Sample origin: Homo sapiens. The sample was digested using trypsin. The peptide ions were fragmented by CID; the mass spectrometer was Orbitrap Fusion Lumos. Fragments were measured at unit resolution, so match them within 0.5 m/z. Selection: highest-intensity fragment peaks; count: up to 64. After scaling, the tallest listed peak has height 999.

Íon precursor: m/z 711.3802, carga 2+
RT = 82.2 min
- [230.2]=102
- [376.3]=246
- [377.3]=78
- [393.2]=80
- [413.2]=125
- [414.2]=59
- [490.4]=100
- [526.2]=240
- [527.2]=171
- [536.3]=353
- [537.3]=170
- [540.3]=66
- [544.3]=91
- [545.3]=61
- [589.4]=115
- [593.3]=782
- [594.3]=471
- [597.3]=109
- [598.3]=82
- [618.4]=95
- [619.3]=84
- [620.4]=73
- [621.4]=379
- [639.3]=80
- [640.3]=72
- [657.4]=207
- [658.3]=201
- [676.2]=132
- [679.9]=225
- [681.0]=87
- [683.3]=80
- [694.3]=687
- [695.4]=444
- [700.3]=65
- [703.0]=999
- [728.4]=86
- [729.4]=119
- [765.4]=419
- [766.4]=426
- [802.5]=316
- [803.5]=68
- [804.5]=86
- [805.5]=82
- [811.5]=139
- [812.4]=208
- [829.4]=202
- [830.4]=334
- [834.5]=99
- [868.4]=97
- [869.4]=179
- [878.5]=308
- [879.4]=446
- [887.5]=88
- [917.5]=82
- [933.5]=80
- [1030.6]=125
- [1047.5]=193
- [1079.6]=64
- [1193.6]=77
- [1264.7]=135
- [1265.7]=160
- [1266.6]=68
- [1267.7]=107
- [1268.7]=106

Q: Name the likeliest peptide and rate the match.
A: DDISILATGC[Carbamidomethyl]K[TMT6plex]
ID confidence: 0.98

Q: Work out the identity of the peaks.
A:
ion	m/z
y1	376.3
y1 13C	377.3
b4-18	413.2
b5-18	526.2
y2	536.3
y2 13C	537.3
b5	544.3
y3	593.3
b6-18	639.3
b6	657.4
y4	694.3
a7	700.3
b7	728.4
y5	765.4
b8-18	811.5
b8	829.4
b9-18	868.4
y6	878.5

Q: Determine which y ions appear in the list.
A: y1, y2, y3, y4, y5 and y6.